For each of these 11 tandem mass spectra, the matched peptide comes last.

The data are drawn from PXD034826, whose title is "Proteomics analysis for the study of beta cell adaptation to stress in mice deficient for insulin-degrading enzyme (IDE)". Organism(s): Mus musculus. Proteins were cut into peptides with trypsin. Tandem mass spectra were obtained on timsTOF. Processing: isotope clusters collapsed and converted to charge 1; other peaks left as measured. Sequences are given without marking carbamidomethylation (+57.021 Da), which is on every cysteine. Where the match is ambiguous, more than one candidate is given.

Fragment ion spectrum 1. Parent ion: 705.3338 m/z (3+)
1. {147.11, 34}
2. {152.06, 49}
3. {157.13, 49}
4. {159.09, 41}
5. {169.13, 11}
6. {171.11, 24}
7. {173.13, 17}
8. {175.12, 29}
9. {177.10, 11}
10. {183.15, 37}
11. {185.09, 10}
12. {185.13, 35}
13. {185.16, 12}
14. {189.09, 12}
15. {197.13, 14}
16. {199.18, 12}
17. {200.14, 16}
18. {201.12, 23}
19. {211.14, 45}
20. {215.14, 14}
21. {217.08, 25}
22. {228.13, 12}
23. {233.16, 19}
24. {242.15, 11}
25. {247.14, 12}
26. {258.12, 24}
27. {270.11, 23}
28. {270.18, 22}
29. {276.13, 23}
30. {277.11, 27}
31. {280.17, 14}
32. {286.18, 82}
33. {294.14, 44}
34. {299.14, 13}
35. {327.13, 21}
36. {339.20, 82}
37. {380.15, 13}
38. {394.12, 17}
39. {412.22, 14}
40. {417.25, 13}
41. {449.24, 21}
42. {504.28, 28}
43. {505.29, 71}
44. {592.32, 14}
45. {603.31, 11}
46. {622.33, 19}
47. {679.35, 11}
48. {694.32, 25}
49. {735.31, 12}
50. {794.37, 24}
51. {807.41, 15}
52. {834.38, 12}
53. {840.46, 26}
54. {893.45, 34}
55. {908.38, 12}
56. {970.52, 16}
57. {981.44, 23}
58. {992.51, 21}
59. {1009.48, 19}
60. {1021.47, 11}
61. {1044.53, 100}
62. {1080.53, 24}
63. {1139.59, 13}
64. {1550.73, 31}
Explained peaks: 147.11 (y1 +K); 1044.53 (y8); 1550.73 (y12); 185.13 (b2 +IA); 1139.59 (y9-H2O); 157.13 (a2); 380.15 (internal SEY); 394.12 (internal YDD); 159.09 (imm W)
Best candidate: IASEYYDDLPHYNSWIK
Conf.: 90%
PTMs: none; Residues the ladder does not order: I1-A2, S3-Y5, Y6-L9, P10-I16

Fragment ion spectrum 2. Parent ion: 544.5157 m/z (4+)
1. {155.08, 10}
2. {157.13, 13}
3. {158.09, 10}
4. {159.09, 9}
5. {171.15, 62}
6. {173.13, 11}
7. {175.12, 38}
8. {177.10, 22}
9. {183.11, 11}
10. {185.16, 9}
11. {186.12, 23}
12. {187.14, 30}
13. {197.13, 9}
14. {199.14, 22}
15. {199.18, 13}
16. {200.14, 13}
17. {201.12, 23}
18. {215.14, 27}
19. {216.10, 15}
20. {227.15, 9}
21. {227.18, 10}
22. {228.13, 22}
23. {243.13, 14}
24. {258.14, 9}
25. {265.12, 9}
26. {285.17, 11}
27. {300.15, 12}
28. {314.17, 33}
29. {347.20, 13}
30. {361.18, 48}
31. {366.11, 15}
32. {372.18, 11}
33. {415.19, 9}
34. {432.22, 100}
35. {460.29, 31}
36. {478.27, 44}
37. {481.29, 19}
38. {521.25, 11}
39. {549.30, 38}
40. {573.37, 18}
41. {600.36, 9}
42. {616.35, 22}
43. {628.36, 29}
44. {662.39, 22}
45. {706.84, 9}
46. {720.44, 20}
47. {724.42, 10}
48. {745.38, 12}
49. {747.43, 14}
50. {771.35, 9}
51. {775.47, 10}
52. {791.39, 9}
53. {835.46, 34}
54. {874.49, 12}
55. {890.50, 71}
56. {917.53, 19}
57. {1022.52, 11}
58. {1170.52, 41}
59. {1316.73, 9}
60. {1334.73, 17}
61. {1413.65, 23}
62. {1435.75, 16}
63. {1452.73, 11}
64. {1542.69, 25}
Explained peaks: 175.12 (y1 +R); 361.18 (y3 +GE); 432.22 (y4 +A); 616.35 (y6 +AL); 745.38 (y7 +E); 158.09 (y1-NH3); 415.19 (y4-NH3); 521.25 (b10-H2O^2); 1413.65 (b13-NH3); 1542.69 (b14-NH3); 771.35 (b14-H2O^2); 314.17 (internal EAL); 372.18 (internal ELE)
Best candidate: QASAAENHIHELEEALAGER
Conf.: 90%
PTMs: none; Residues the ladder does not order: Q1-E13, A15-L16, G18-E19

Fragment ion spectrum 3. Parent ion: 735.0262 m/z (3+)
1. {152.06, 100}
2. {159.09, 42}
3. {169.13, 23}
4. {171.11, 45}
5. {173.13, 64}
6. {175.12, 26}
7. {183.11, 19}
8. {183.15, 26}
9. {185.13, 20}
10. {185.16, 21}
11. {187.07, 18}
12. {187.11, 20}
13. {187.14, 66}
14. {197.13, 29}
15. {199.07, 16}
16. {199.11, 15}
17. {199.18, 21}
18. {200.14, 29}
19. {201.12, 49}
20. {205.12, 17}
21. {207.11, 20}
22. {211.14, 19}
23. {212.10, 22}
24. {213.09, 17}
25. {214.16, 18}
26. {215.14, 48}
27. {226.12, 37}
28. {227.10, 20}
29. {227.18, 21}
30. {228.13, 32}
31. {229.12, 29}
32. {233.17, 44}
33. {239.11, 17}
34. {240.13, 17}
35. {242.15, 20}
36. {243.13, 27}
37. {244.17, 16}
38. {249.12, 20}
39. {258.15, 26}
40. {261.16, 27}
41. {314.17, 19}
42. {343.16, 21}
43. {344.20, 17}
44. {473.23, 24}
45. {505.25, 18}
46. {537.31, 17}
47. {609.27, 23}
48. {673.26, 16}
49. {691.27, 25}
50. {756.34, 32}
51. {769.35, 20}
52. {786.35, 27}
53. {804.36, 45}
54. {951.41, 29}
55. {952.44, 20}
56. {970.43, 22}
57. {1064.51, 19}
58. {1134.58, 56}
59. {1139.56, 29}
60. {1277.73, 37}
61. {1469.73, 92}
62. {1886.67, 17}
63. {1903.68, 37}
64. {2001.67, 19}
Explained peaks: 244.17 (y4^2); 1134.58 (y10); 609.27 (b6); 756.34 (b7 +F); 970.43 (b9 +VD)
Best candidate: DHGDLAFVDVPNDSSFQIVK
Conf.: 90%
PTMs: none; Residues the ladder does not order: D1-A6, V8-D9, P11-F16, Q17-K20

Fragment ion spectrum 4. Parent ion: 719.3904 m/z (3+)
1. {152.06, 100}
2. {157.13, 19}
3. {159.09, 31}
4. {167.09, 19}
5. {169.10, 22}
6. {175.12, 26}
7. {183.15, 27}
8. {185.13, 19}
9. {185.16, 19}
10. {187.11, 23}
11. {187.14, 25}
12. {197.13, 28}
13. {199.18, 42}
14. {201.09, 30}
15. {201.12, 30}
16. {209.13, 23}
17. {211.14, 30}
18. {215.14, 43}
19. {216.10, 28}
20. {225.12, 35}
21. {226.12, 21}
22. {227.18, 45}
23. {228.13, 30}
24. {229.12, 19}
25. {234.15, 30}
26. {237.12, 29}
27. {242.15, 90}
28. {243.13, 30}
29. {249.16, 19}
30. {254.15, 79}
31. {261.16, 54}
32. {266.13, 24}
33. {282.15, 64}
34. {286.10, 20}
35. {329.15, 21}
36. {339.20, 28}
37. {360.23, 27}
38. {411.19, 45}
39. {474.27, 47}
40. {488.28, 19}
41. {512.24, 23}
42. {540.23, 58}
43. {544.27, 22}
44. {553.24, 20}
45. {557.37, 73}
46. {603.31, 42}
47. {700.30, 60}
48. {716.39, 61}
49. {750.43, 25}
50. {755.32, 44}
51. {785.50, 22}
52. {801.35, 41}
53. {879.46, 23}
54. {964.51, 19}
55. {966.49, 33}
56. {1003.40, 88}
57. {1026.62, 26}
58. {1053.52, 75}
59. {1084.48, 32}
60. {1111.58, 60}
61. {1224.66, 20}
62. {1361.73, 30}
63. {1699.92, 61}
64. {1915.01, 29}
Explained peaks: 261.16 (y2 +NK); 360.23 (y3 +V); 488.28 (y4 +Q); 964.51 (y8); 1111.58 (y9 +F); 1224.66 (y10 +L); 1361.73 (y11 +H); 1699.92 (y14 +PLQ); 1915.01 (y16 +TN); 242.15 (b2 +LQ); 225.12 (b2-NH3); 339.20 (internal PLQ)
Best candidate: LQTNPLQHLFDVYVQVNK
Conf.: 99%
PTMs: none; Residues the ladder does not order: L1-Q2, T3-N4, P5-Q7, D11-V14, N17-K18

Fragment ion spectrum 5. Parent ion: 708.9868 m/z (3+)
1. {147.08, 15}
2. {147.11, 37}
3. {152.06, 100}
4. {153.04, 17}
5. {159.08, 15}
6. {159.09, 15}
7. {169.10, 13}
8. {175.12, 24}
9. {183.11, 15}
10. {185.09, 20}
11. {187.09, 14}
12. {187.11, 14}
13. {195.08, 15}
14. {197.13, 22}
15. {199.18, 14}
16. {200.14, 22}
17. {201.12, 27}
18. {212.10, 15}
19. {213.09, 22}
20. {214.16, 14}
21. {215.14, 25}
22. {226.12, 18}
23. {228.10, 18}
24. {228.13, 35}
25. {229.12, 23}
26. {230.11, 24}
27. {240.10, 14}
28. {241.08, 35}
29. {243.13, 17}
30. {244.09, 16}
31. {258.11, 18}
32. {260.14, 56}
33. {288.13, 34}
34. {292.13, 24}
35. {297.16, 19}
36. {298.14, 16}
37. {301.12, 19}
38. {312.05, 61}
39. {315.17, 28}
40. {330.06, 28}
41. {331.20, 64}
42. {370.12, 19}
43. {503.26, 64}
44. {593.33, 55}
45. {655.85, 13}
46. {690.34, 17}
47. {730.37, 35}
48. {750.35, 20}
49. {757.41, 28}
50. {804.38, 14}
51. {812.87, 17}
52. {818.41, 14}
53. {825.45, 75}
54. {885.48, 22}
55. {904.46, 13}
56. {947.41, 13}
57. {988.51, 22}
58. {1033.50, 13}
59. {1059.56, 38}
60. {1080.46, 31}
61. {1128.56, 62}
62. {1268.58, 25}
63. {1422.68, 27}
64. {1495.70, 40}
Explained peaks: 175.12 (y1 +R); 503.26 (y5); 904.46 (y8 +SWK); 1033.50 (y9 +E); 1495.70 (y13); 812.87 (y14^2 +E); 241.08 (b2-H2O); 370.12 (b3-H2O); 159.09 (imm W)
Best candidate: EEELEGNYQESWKPSGSR
Conf.: 90%
PTMs: none; Residues the ladder does not order: E1-L4, G6-Q9, S11-K13, P14-S17

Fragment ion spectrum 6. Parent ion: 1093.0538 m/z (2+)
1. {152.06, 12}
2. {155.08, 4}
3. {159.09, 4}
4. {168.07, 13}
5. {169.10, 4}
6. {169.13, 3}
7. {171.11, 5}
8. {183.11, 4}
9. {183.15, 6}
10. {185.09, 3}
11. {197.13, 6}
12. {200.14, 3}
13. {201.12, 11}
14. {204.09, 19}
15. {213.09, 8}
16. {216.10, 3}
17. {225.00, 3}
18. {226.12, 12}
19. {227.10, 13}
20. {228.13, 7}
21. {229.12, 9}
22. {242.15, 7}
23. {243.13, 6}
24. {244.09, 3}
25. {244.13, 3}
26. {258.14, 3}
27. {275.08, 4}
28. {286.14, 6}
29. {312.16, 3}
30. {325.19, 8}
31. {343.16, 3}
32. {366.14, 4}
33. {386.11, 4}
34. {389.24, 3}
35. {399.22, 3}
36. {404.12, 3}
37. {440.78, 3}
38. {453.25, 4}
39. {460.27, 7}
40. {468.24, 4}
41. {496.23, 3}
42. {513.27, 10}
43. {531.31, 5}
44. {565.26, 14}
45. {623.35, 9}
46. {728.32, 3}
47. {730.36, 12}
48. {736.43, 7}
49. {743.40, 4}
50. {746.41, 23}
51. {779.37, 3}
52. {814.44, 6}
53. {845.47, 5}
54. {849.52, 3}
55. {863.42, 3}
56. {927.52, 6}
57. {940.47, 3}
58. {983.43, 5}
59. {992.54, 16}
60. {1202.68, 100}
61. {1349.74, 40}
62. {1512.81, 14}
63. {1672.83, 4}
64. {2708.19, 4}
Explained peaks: 389.24 (y3 +LEK); 460.27 (y4 +A); 531.31 (y5 +A); 746.41 (y7 +SQ); 845.47 (y8 +V); 992.54 (y9 +F); 1202.68 (y11 +PI); 1349.74 (y12 +F); 1512.81 (y13 +Y); 1672.83 (y14 +C); 171.11 (b2 +LG); 399.22 (b4 +VE); 513.27 (b5 +N); 983.43 (b8 +CYF); 258.14 (y2-H2O); 496.23 (b5-NH3); 201.12 (internal VE-CO); 216.10 (internal SQ); 229.12 (internal VE); 243.13 (internal LE); 244.09 (internal EN); 275.08 (internal NC); 343.16 (internal VEN); 386.11 (internal ENC-H2O); 404.12 (internal ENC)
Best candidate: LGVENCYFPIFVSQAALEK
Conf.: 99%
PTMs: only the fixed ones; Residues the ladder does not order: L1-G2, V3-E4, P9-I10, S13-Q14, L17-K19

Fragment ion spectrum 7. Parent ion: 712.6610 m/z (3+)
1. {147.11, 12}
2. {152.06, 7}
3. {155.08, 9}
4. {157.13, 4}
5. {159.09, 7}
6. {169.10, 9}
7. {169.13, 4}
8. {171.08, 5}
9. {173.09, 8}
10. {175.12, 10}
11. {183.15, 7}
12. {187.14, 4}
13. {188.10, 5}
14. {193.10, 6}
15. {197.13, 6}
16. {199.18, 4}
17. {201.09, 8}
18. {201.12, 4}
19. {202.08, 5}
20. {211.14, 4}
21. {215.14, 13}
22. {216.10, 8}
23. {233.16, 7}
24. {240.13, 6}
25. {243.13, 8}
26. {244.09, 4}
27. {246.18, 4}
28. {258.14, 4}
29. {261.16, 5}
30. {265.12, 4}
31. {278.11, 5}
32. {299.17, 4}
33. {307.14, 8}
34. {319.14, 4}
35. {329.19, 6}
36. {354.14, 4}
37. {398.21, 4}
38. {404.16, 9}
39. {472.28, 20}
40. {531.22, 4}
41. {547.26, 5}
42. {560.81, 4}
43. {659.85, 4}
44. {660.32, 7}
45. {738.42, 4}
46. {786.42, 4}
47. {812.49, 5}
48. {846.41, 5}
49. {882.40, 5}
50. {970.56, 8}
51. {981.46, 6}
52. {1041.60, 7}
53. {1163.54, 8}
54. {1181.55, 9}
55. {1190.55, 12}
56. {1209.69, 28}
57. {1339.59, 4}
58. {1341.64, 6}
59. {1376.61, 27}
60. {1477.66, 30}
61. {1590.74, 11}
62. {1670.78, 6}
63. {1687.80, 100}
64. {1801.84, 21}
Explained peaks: 175.12 (y1 +R); 329.19 (y3 +PG); 1190.55 (y11); 1376.61 (y13 +GE); 1477.66 (y14 +T); 1590.74 (y15 +L); 1687.80 (y16 +P); 1801.84 (y17 +N); 1670.78 (y16-NH3); 216.10 (internal GGT); 244.09 (internal GEG); 278.11 (internal GGY); 159.09 (imm W)
Best candidate: GGGYNPLTGEGGGTCSWRPGR
Conf.: 90%
PTMs: only the fixed ones; Residues the ladder does not order: G1-Y4, G9-E10, G11-R18, P19-G20

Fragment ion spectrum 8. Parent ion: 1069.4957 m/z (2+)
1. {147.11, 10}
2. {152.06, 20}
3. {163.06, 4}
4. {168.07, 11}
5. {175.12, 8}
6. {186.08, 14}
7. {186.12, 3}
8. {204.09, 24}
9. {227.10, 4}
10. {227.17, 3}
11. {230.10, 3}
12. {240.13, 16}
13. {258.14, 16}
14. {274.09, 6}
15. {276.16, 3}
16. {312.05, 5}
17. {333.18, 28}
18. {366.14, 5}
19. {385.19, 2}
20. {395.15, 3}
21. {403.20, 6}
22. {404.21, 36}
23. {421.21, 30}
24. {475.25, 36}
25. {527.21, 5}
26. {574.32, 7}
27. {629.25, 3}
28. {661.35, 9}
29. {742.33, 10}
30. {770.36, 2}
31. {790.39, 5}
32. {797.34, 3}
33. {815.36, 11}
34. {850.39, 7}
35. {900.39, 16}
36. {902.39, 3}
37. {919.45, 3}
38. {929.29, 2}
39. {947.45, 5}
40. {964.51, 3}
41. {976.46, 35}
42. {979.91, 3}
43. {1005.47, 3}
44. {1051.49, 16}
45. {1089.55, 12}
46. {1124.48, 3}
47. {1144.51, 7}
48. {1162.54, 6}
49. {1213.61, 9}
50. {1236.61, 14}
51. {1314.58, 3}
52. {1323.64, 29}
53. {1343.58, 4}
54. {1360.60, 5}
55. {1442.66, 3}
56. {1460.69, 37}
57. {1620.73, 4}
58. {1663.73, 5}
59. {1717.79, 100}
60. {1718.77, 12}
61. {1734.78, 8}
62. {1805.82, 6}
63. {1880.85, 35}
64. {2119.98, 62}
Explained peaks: 147.11 (y1 +K); 276.16 (y2 +E); 333.18 (y3 +G); 404.21 (y4 +A); 475.25 (y5 +A); 574.32 (y6 +V); 661.35 (y7 +S); 790.39 (y8 +E); 919.45 (y9 +E); 976.46 (y10 +G); 1089.55 (y11 +I); 1236.61 (y12 +F); 1323.64 (y13 +S); 1460.69 (y14 +H); 1620.73 (y15 +C); 1717.79 (y16 +P); 1880.85 (y17 +Y); 258.14 (b2 +EK); 421.21 (b3 +Y); 815.36 (b6 +PCH); 902.39 (b7 +S); 1162.54 (b9 +FI); 1663.73 (b14); 1734.78 (b15 +A); 1805.82 (b16 +A); 850.39 (y16-H2O^2); 240.13 (b2-H2O); 403.20 (b3-H2O); 797.34 (b6-H2O); 1144.51 (b9-H2O); 395.15 (internal PCH); 629.25 (internal PCHSF); 742.33 (internal PCHSFI)
Best candidate: EKYPCHSFIGEESVAAGEK
Conf.: 99%
PTMs: only the fixed ones; Residues the ladder does not order: E1-K2

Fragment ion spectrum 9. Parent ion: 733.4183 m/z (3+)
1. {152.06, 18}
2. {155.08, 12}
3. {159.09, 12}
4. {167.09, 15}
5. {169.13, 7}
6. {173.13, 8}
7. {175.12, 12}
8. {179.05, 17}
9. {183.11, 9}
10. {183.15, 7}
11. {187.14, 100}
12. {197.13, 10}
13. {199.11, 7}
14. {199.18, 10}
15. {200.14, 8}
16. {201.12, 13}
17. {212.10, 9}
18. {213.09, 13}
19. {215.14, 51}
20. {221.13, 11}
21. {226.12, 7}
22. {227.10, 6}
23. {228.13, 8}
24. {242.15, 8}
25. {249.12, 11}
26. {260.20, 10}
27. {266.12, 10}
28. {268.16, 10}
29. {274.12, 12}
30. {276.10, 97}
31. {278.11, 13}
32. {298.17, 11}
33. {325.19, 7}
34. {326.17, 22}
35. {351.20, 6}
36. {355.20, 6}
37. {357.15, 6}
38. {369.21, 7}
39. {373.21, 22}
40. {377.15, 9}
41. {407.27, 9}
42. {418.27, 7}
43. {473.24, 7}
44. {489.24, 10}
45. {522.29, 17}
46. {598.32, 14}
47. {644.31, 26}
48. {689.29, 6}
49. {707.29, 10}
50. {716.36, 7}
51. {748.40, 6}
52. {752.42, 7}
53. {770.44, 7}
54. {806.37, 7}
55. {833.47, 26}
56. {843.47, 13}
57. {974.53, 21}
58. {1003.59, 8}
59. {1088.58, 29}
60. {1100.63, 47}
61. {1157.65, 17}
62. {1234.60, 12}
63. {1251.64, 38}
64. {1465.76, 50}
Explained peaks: 418.27 (y4); 833.47 (y8); 1003.59 (y10 +GL); 1100.63 (y11 +P); 1157.65 (y12 +G); 215.14 (b2 +LT); 373.21 (b4 +GT); 770.44 (b9); 201.12 (y4-NH3^2); 197.13 (b2-H2O); 355.20 (b4-H2O); 752.42 (b9-H2O); 187.14 (a2); 212.10 (internal GPG); 226.12 (internal AGP); 228.13 (internal GVA); 242.15 (internal VAA); 268.16 (internal PGL); 325.19 (internal GPGL); 369.21 (internal PGLT)
Best candidate: LTGTVGVAAVTAGPGLTNTVTAVK
Conf.: 90%
PTMs: none; Residues the ladder does not order: L1-T2, G3-T4, V5-A9, V10-A12, G15-L16, T17-V20, T21-K24

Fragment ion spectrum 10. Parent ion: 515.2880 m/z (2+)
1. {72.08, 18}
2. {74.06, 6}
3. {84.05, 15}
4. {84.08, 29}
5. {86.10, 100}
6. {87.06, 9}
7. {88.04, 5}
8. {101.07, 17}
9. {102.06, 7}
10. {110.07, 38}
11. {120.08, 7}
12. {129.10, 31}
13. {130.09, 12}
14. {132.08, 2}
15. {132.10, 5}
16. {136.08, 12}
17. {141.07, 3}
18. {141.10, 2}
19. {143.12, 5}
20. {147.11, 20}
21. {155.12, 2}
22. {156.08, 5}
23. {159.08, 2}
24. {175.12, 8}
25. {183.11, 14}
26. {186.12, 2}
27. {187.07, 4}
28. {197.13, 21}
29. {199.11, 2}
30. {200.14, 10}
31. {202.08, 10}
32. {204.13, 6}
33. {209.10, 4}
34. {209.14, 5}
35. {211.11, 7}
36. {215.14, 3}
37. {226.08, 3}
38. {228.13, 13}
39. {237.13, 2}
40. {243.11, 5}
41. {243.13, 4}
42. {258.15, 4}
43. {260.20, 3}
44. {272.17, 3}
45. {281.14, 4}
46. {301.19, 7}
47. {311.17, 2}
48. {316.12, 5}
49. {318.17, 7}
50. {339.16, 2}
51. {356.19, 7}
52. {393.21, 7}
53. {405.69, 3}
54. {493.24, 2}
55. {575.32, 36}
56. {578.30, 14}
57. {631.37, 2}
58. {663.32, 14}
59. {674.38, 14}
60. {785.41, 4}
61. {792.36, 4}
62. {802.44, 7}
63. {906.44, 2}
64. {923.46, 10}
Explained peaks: 147.11 (y1 +K); 260.20 (y2 +I); 575.32 (y5 +SNN); 674.38 (y6 +V); 802.44 (y7 +Q); 228.13 (b2 +LN); 356.19 (b3 +Q); 129.10 (y1-H2O); 130.09 (y1-NH3); 785.41 (y7-NH3); 393.21 (y7-NH3^2); 211.11 (b2-NH3); 339.16 (b3-NH3); 200.14 (a2); 202.08 (internal SN); 243.11 (internal NQ); 316.12 (internal SNN); 72.08 (imm V); 84.05 (imm Q-NH3); 84.08 (imm K-NH3); 86.10 (imm L/I); 87.06 (imm N); 101.07 (imm Q)
Best candidate: LNQVSNNIK
Conf.: 99%
PTMs: none; Residues the ladder does not order: L1-N2, S5-N7

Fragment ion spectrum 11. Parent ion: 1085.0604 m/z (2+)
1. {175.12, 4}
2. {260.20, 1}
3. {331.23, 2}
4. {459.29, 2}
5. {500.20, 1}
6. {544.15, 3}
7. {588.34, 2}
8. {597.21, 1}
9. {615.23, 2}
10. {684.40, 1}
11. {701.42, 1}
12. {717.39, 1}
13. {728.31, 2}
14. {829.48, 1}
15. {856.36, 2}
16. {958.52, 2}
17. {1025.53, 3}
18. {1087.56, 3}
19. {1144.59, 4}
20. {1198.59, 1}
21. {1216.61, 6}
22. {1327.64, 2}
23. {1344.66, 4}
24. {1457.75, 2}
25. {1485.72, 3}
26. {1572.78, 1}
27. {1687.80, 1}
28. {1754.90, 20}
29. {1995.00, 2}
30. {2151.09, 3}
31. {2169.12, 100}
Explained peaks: 175.12 (y1 +R); 717.39 (y7); 1144.59 (y11); 1485.72 (y14 +PED); 1754.90 (y16 +LR); 684.40 (b6); 1025.53 (b9 +PED); 1995.00 (b19); 2169.12 (precursor)
Best candidate: SVIDLRPEDVAQESGILGDR
Conf.: 90%
PTMs: none; Residues the ladder does not order: S1-D4, L5-R6, P7-D9, V10-E13, S14-D19